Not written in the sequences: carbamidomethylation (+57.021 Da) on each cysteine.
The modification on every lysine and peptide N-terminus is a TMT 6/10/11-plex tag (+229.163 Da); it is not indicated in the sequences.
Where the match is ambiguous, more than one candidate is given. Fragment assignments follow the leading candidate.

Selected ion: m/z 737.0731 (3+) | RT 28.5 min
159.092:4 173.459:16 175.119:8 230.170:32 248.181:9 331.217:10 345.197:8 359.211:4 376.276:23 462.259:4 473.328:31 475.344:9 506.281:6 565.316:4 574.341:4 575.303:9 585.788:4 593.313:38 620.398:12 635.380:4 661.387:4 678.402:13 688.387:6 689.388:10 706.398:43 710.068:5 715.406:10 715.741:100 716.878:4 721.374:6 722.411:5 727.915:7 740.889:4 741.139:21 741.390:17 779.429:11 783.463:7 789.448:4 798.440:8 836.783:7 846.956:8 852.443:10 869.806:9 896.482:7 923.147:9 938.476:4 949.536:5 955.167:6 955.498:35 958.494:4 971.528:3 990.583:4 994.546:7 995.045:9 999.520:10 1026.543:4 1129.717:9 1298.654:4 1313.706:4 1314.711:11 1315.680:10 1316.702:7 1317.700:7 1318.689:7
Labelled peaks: imm(W) at 159.09, y1 at 175.12, whole tag at 230.17, b1 at 331.22, b4 at 574.34, parent-CH4SO^3 at 715.74, b5 at 721.37, y6 at 990.58
Interpretation: TTAAM(ox)WALQTVEKER
Estimated confidence: strong
Other contenders: nothing close
Mods: oxidation on M5
Monoisotopic mass: 2208.1978 Da
Intensity explained: 23%
Bonds covered: 5 of 14
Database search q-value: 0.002
Source protein: Transmembrane protein 205 (TMEM205, Q6UW68)
Protein positions: 110-124
Order not shown by the fragments: T2-A4, W6-Q9, T10-E14
Likely also present: TMNIYFPK (2+), giving y1 at 376.28, b2 at 462.26, y2 at 473.33, y3 at 620.40, b4 at 689.39, y4 at 783.46, b5 at 852.44, b6 at 999.52

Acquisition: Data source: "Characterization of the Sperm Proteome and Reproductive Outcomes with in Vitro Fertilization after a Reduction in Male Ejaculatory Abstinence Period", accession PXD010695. Species: Homo sapiens. The sample: material: sperm from semen; clinical group: normal. Protease: trypsin. Acquired on Orbitrap Fusion with HCD.